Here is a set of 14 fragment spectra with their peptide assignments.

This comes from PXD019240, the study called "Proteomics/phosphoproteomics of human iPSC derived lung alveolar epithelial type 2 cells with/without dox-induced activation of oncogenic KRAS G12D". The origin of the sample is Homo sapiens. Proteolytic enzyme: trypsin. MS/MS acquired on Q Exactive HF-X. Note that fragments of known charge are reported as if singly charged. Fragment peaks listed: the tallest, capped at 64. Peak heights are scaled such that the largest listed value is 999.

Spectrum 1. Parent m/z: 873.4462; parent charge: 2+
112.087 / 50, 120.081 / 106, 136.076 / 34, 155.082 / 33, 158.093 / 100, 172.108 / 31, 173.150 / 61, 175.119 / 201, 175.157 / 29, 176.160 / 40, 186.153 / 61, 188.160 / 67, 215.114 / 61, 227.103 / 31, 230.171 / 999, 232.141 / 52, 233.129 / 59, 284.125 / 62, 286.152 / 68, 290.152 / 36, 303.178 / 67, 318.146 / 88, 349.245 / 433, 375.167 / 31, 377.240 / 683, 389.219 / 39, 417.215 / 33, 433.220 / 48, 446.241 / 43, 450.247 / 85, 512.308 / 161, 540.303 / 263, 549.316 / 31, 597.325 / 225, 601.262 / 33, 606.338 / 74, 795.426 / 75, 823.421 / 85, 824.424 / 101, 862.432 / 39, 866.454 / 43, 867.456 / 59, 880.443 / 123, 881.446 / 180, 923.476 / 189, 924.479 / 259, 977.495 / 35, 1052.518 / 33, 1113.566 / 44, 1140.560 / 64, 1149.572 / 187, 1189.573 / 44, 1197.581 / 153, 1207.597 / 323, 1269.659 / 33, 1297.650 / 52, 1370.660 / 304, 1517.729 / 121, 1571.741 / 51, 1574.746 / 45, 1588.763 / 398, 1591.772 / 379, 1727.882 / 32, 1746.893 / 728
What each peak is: imm. R-NH3 (112.087), imm. F (120.081), imm. Y (136.076), int. GP (155.082), y1-NH3 (158.093), y1 (175.119), y2-NH3 (215.114), int. PE (227.103), cleaved tag (230.171), y2 (232.141), int. GPE (284.125), y3-NH3 (286.152), y3 (303.178), int. YGP (318.146), a1 (349.245), int. GPYG (375.167), b1 (377.240), int. PYGV (417.215), y4-NH3 (433.220), y4 (450.247), a2 (512.308), b2 (540.303), y5 (549.316), b3 (597.325), int. PEGPYG (601.262), y6 (606.338), a5 (795.426), b5 (823.421), b6-H2O (862.432), y8 (866.454), b6 (880.443), y9 (923.476), b7 (977.495), y10 (1052.518), b8 (1140.560), y11 (1149.572), y12-NH3 (1189.573), b9 (1197.581)
Assignment: (+229.16)-FYGPEGPYGVFAGR
Assignment confidence: 99%
Runners-up: n/a

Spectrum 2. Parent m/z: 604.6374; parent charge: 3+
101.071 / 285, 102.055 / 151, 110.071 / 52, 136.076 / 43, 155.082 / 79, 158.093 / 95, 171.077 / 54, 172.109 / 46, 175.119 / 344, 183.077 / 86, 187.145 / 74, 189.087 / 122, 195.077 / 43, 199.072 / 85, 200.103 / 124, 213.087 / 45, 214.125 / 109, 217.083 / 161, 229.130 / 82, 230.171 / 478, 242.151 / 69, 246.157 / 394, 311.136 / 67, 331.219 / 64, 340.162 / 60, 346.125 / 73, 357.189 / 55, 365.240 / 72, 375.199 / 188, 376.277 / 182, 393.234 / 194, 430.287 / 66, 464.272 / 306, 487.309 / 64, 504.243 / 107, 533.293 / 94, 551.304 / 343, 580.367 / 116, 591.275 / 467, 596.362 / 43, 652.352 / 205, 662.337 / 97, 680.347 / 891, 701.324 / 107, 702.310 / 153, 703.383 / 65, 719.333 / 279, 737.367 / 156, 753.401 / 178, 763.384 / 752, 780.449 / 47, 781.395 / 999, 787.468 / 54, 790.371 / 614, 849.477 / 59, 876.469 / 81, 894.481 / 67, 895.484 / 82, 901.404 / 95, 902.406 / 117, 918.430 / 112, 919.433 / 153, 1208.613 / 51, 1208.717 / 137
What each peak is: imm. Q (101.071), imm. E (102.055), imm. Y (136.076), y1-NH3 (158.093), int. QA-CO (172.109), y1 (175.119), int. SE-CO (189.087), int. SE-H2O (199.072), int. QA (200.103), int. SE (217.083), y2-NH3 (229.130), cleaved tag (230.171), int. LQ (242.151), y2 (246.157), int. SEE (346.125), y3-H2O (357.189), a1 (365.240), y3 (375.199), b1 (393.234), b2 (464.272), y4 (504.243), b3-H2O (533.293), b3 (551.304), y5 (591.275), a4 (652.352), b4-H2O (662.337), b4 (680.347), y6-H2O (701.324), y6-NH3 (702.310), y6 (719.333), a5 (753.401), b5-H2O (763.384), b5 (781.395), y7 (790.371), b6-H2O (876.469), b6 (894.481), y8-NH3 (901.404), y8 (918.430)
Assignment: (+229.16)-YASETLQAQSEEAR
Assignment confidence: 99%
Runners-up: n/a

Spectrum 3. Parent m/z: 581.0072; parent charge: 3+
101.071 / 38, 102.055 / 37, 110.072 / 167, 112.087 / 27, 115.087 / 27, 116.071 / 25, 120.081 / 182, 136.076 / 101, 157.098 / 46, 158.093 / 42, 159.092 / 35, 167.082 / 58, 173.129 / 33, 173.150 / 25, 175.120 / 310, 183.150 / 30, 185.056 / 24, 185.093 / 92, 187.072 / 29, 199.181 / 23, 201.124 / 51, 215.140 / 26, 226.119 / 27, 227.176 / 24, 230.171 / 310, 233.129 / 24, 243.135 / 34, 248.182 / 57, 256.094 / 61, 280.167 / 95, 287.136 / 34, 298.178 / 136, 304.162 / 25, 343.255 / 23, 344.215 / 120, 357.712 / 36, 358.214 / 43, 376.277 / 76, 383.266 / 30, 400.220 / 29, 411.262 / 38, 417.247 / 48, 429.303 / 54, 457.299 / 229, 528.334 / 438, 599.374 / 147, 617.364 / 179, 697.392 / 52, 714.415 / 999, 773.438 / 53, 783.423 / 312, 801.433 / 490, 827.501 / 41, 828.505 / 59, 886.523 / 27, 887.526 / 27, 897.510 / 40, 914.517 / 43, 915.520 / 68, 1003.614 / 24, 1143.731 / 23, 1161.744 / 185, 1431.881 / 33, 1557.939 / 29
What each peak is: imm. E (102.055), imm. R-NH3 (112.087), int. PS-CO (157.098), y1-NH3 (158.093), int. PS-H2O (167.082), int. SL-CO (173.129), y1 (175.120), int. PS (185.093), int. AD (187.072), int. LL-CO (199.181), int. SL (201.124), int. LE-CO (215.140), int. LL (227.176), cleaved tag (230.171), int. LE (243.135), int. LPS-H2O (280.167), y2-NH3 (287.136), int. LPS (298.178), y2 (304.162), b1 (344.215), y6²⁺ (357.712), y3-NH3 (400.220), int. SLLP (411.262), y3 (417.247), a2 (429.303), b2 (457.299), b3 (528.334), b4 (599.374), y5 (617.364), y6-NH3 (697.392), y6 (714.415), a6 (773.438), b6-H2O (783.423), b6 (801.433), y7 (827.501), a7 (886.523), a7 isotope (887.526), b7 (914.517)
Assignment: (+229.16)-NLAADSLLPSLLER
Assignment confidence: 99%
Runners-up: n/a

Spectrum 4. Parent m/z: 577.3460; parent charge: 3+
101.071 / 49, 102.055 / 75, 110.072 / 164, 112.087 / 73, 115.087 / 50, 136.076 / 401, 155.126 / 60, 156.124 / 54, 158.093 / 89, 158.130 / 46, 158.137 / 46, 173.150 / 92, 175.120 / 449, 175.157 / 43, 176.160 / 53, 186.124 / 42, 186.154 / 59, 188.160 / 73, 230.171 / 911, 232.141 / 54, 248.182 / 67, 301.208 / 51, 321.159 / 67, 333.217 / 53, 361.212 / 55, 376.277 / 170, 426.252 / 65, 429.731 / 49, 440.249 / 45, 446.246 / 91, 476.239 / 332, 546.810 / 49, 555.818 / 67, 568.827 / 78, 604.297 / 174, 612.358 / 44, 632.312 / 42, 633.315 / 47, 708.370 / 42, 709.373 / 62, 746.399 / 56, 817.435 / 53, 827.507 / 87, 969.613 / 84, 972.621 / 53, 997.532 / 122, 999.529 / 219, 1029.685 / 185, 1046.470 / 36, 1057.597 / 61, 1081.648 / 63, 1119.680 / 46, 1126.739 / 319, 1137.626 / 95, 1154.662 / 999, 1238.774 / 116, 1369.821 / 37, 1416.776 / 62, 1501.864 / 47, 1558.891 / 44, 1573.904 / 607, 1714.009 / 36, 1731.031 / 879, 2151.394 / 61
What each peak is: imm. Q (101.071), cleaved tag (230.171), a1 (333.217), b1 (361.212), y1 (376.277), b2 (476.239), b3 (604.297), y5 (1029.685), y6 (1126.739), y8 (1369.821)
Assignment: (+229.16)-MDQPPQAK(+229.16)K(+229.16)
Assignment confidence: 90%
Runners-up: n/a

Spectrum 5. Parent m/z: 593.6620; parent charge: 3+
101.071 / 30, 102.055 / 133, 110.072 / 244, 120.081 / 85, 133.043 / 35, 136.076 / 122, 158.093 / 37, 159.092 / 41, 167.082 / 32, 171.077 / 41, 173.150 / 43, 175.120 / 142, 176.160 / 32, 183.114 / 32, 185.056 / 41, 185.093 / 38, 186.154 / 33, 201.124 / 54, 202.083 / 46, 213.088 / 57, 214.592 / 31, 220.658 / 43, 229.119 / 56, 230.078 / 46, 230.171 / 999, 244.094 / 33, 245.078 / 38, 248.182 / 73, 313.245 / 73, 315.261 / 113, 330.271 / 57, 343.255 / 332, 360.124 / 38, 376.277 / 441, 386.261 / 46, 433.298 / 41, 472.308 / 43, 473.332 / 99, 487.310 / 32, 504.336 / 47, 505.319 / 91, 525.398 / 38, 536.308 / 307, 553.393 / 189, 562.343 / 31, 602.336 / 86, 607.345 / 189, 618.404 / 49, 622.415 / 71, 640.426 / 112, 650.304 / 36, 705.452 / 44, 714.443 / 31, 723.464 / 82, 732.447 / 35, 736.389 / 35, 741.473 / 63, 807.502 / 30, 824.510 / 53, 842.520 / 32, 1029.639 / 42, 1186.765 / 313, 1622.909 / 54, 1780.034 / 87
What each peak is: imm. E (102.055), imm. C(cam) (133.043), cleaved tag (230.171), a1 (315.261), b1 (343.255), y1 (376.277), a3 (525.398), y2 (536.308), b3 (553.393), y3 (607.345), b4-H2O (622.415), b4 (640.426), b5-H2O (723.464), y4 (736.389), b5 (741.473), b6-H2O (824.510), b6 (842.520)
Assignment: (+229.16)-LPLSTTSNEAC(+57.02)K(+229.16)
Assignment confidence: 99%
Runners-up: n/a

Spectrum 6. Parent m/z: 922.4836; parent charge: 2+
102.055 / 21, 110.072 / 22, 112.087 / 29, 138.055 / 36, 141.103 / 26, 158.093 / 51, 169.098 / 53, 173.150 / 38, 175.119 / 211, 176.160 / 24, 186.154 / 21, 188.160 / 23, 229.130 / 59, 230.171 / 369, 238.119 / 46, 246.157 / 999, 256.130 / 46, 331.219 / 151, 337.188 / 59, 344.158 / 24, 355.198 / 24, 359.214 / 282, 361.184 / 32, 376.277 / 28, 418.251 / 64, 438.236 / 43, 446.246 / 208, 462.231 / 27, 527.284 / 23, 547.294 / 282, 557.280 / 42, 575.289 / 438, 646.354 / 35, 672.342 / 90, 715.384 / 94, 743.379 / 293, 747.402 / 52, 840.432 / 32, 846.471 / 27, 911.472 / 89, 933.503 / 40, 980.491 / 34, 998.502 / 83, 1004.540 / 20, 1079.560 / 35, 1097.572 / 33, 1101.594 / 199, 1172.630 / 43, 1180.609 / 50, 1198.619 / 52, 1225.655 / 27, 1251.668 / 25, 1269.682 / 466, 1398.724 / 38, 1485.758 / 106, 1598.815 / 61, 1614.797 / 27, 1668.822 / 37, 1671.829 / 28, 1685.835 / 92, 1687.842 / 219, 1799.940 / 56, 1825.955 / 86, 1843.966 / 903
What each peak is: imm. E (102.055), imm. R-NH3 (112.087), int. PA-CO (141.103), y1-NH3 (158.093), int. PA (169.098), y1 (175.119), y2-NH3 (229.130), cleaved tag (230.171), int. PAS-H2O (238.119), y2 (246.157), int. PAS (256.130), a1 (331.219), int. PAPA (337.188), y3-NH3 (344.158), int. PASV (355.198), b1 (359.214), y3 (361.184), a2 (418.251), b2 (446.246), y4 (462.231), int. PASVTA (527.284), a3 (547.294), b3-H2O (557.280), b3 (575.289), y6 (646.354), b4 (672.342), a5 (715.384), b5 (743.379), y7 (747.402), b6 (840.432), y8 (846.471), b7 (911.472), y9 (933.503), b8-H2O (980.491), b8 (998.502), y10 (1004.540), b9-H2O (1079.560), b9 (1097.572), y11 (1101.594), y12 (1172.630), b10-H2O (1180.609), b10 (1198.619), y13-H2O (1251.668), y13 (1269.682), y14 (1398.724), y15 (1485.758), b14 (1598.815), prec (1843.966)
Assignment: (+229.16)-ESEPAPASVTALTDAR
Assignment confidence: 99%
Runners-up: n/a

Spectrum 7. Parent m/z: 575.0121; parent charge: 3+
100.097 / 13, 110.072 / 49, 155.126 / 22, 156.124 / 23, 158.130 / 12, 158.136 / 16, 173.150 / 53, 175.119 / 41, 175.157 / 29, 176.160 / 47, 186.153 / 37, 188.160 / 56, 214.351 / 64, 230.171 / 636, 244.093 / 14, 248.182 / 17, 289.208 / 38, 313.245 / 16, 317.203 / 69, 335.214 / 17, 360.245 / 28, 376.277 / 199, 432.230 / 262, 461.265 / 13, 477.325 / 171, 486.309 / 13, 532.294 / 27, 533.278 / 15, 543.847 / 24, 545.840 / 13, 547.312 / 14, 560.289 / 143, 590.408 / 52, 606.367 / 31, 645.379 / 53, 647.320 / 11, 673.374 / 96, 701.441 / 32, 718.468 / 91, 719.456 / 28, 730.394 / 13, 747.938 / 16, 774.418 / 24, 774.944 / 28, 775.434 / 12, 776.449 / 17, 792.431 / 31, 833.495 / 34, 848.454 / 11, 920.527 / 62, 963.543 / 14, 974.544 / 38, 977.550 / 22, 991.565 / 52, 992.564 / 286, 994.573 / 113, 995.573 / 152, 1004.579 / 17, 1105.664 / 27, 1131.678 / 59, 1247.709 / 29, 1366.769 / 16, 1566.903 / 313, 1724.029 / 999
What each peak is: cleaved tag (230.171), a1 (289.208), b1 (317.203), y1 (376.277), y2 (477.325), b3 (533.278), y3 (606.367), b4 (647.320), y4-H2O (701.441), y4 (719.456), b5 (1004.579)
Assignment: (+229.16)-SSENK(+229.16)LETK(+229.16)
Assignment confidence: 90%
Runners-up: n/a

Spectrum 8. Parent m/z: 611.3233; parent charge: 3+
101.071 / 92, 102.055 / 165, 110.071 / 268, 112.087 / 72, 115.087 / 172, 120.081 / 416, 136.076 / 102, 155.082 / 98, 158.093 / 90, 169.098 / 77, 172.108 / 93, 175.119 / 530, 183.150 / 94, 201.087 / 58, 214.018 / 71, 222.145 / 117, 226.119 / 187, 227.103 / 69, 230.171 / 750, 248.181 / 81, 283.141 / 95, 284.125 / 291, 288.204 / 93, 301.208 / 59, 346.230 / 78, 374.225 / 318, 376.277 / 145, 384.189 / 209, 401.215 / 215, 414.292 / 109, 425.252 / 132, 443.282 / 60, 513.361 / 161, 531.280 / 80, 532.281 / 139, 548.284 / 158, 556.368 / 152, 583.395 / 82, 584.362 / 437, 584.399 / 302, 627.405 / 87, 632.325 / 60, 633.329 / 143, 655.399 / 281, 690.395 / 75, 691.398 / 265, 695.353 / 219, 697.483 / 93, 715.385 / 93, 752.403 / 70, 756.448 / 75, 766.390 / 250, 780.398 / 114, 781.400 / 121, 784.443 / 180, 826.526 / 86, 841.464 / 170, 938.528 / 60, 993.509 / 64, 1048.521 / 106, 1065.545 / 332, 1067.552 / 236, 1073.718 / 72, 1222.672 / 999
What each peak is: imm. Q (101.071), imm. E (102.055), imm. R-NH3 (112.087), imm. F (120.081), y1-NH3 (158.093), y1 (175.119), cleaved tag (230.171), int. GPQ (283.141), int. EGP (284.125), a2 (346.230), b2 (374.225), y3-NH3 (384.189), y3 (401.215), a3 (443.282), y4 (548.284), a4 (556.368), b4 (584.362), a5 (627.405), b5 (655.399), y5 (695.353), a6 (756.448), y6 (766.390), b6 (784.443), b7 (841.464), y9 (1048.521)
Assignment: (+229.16)-GSPLAEGPQAFFPER
Assignment confidence: 99%
Runners-up: n/a

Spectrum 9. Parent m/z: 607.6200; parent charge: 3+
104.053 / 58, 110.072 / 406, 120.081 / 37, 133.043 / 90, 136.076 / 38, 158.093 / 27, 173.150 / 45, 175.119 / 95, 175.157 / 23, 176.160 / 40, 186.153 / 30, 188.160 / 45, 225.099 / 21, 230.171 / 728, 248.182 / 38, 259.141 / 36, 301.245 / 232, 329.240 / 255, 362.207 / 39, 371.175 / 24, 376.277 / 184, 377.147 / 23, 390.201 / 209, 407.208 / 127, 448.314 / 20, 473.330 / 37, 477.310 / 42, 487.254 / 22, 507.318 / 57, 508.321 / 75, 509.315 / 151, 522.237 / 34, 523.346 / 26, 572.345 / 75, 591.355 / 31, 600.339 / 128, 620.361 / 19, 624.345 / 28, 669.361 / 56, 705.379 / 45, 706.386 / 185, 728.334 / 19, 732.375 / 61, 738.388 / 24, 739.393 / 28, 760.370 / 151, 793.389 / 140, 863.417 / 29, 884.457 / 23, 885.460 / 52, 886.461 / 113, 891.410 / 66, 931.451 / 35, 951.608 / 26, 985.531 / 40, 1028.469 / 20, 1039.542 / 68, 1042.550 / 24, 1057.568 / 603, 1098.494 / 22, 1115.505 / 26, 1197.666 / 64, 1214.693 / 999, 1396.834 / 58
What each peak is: imm. M (104.053), imm. H (110.072), imm. C(cam) (133.043), y1-NH3 (158.093), y1 (175.119), cleaved tag (230.171), y2-NH3 (259.141), a1 (362.207), int. PLC(+57.02) (371.175), b1 (390.201), y3 (407.208), b2 (487.254), y4 (522.237), a3 (572.345), b3 (600.339), a4 (732.375), b4 (760.370), y7 (793.389), a5 (863.417), b5 (891.410), b6 (1028.469), b7 (1115.505)
Assignment: (+229.16)-C(+57.02)PLC(+57.02)MHSALDMTR
Assignment confidence: 99%
Runners-up: n/a

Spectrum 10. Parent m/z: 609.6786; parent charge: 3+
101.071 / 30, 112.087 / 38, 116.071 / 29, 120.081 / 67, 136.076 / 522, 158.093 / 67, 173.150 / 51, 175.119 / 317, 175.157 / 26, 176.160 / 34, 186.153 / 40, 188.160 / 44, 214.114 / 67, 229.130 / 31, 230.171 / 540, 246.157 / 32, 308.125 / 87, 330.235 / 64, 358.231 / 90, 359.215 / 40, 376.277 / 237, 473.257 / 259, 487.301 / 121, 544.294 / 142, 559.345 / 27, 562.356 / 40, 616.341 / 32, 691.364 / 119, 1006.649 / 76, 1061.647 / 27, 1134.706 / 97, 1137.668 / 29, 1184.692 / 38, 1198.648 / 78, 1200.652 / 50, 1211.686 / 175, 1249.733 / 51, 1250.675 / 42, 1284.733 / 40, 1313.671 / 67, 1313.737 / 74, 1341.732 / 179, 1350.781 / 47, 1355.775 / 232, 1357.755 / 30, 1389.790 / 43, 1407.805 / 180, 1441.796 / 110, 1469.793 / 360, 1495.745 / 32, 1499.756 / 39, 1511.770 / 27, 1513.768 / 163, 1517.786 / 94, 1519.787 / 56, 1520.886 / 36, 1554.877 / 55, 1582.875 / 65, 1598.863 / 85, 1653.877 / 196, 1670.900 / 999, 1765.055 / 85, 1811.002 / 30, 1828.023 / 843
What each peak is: imm. Q (101.071), imm. R-NH3 (112.087), imm. F (120.081), imm. Y (136.076), y1-NH3 (158.093), y1 (175.119), y2-NH3 (229.130), cleaved tag (230.171), y2 (246.157), a1 (330.235), b1 (358.231), b2 (473.257), y4 (487.301), b3 (544.294), y5 (616.341), b4 (691.364), b6 (1211.686), y10 (1469.793)
Assignment: (+229.16)-QDAFYK(+229.16)EQLAR
Assignment confidence: 99%
Runners-up: n/a

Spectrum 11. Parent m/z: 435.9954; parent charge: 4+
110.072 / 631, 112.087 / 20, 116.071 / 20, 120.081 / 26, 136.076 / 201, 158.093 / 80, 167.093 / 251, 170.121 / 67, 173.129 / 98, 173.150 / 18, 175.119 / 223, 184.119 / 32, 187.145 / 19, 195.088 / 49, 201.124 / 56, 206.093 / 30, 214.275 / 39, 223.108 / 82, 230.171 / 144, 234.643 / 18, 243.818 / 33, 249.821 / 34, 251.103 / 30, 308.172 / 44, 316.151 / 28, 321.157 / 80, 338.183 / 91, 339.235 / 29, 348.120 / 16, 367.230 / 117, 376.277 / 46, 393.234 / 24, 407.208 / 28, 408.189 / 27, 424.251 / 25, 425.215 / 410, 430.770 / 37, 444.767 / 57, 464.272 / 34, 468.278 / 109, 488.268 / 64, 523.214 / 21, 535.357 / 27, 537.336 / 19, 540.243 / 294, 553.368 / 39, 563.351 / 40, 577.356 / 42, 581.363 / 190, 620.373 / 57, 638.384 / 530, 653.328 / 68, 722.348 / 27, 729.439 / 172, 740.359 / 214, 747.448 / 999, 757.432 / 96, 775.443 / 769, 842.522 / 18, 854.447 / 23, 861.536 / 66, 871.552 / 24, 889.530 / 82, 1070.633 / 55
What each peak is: imm. H (110.072), imm. R-NH3 (112.087), imm. Y (136.076), y1-NH3 (158.093), int. GH-CO (167.093), int. LS-CO (173.129), y1 (175.119), b1²⁺ (184.119), int. GH (195.088), int. LS (201.124), int. SY-CO (223.108), cleaved tag (230.171), b2²⁺ (234.643), int. SY (251.103), int. LGH (308.172), int. SLD (316.151), y2-NH3 (321.157), y2 (338.183), a1 (339.235), b1 (367.230), y3-H2O (407.208), y3-NH3 (408.189), y3 (425.215), b6²⁺ (444.767), b2 (468.278), y4-NH3 (523.214), y4 (540.243), a3 (553.368), b3-H2O (563.351), b3 (581.363), b4-H2O (620.373), b4 (638.384), y5 (653.328), y6-H2O (722.348), y6 (740.359), a5 (747.448), b5-H2O (757.432), b5 (775.443), b8-H2O (1070.633)
Assignment: (+229.16)-HTLGHLLSLDSYR
Assignment confidence: 99%
Runners-up: n/a

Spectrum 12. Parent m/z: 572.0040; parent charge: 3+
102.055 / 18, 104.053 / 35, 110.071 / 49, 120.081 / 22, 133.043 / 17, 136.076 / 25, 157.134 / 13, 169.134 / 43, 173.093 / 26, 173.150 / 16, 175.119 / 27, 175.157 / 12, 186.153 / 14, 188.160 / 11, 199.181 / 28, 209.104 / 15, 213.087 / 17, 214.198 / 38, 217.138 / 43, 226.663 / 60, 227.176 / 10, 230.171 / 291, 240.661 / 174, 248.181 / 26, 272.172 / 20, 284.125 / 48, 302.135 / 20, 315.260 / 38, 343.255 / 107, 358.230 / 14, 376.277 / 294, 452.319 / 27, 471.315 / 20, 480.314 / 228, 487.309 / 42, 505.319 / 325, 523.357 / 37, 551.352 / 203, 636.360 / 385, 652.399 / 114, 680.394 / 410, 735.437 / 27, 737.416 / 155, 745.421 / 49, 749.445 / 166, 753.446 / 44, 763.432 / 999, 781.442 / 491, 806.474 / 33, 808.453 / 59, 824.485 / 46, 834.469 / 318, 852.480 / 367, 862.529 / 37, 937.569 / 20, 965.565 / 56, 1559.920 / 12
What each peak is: imm. E (102.055), imm. M (104.053), imm. H (110.071), int. TA (173.093), int. LL-CO (199.181), int. HA (209.104), int. LL (227.176), cleaved tag (230.171), b2²⁺ (240.661), int. AET-H2O (284.125), int. AET (302.135), a1 (315.260), b1 (343.255), y1 (376.277), a2 (452.319), b2 (480.314), y2-H2O (487.309), y2 (505.319), a3 (523.357), b3 (551.352), y3 (636.360), a4 (652.399), b4 (680.394), y4 (749.445), a5 (753.446), b5-H2O (763.432), b5 (781.442), a6 (824.485), b6-H2O (834.469), b6 (852.480), y5 (862.529), a7 (937.569), b7 (965.565)
Assignment: (+229.16)-IHAETALLMEK(+229.16)
Assignment confidence: 99%
Runners-up: n/a

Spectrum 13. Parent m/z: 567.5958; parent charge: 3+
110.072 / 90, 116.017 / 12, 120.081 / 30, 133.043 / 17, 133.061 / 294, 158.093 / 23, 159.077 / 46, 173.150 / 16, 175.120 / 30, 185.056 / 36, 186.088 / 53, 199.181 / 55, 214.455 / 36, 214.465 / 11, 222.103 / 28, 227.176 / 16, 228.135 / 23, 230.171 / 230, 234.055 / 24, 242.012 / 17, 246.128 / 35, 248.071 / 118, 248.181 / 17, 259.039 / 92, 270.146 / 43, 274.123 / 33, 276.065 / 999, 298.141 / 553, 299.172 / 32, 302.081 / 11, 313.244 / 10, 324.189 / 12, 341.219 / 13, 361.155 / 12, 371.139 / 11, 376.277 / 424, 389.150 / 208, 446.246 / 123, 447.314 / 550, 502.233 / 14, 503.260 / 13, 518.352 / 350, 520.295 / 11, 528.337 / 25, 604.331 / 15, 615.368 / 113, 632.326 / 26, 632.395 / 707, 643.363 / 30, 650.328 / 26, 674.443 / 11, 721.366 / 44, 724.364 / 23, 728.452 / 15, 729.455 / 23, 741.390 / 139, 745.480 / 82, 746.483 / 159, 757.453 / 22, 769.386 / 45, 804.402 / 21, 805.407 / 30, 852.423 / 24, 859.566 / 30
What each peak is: imm. H (110.072), imm. F (120.081), y1-NH3 (158.093), y1 (175.120), cleaved tag (230.171), b2 (446.246), y5-CH4SO (503.260), a3 (604.331), b3 (632.326), y6-CH4SO (650.328), y7-CH4SO (721.366), a4 (741.390), b4 (769.386), b5-CH4SO (852.423)
Assignment: (+229.16)-TDWHM(+15.99)AFTGM(+15.99)SR
Assignment confidence: 90%
Runners-up: n/a

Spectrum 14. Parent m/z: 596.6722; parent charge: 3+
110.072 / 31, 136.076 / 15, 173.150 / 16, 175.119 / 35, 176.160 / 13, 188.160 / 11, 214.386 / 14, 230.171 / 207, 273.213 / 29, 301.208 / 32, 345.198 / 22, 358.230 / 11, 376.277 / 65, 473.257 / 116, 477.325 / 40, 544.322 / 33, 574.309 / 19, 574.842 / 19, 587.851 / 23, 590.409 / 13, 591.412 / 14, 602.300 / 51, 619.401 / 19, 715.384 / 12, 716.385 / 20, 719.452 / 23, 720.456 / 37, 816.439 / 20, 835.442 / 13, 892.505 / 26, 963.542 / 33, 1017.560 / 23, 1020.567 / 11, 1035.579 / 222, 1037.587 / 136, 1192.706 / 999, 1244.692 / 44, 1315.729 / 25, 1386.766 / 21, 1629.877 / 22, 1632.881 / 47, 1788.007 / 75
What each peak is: y1 (175.119), cleaved tag (230.171), b2 (473.257), y5 (544.322), b7 (1244.692), b8 (1315.729), b9 (1386.766), prec (1788.007)
Assignment: (+229.16)-NEK(+229.16)LEGDAALNR
Assignment confidence: 90%
Runners-up: n/a